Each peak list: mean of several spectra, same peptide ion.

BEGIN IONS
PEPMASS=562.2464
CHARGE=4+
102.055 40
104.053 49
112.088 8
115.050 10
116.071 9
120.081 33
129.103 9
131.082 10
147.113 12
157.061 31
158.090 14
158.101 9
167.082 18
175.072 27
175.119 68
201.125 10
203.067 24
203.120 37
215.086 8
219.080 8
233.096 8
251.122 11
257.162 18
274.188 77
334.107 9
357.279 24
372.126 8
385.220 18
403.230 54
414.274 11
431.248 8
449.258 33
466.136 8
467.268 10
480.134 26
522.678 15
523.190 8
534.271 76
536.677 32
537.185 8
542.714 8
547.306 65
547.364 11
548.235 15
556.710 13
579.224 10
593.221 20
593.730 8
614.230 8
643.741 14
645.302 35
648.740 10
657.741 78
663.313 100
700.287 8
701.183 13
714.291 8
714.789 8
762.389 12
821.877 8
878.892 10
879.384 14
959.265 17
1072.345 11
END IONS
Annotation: 663.31: y5 | 274.19: y2 | 534.27: y4 | 175.12: y1 | 403.23: y3 | 104.05: imm(M) | 102.06: imm(E) | 645.30: y5-H2O | 385.22: y3-H2O | 257.16: y2-NH3 | 158.09: y1-NH3 | 762.39: y6 | 112.09: imm(R-NH3)
Candidate peptides:
  C(cam)DMVDDEELLELVEMEVR with a sodium ion in place of a proton (+21.982 Da); the site is not settled [90%]

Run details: Species sampled: Escherichia coli. Spectra were acquired by HCD fragmentation.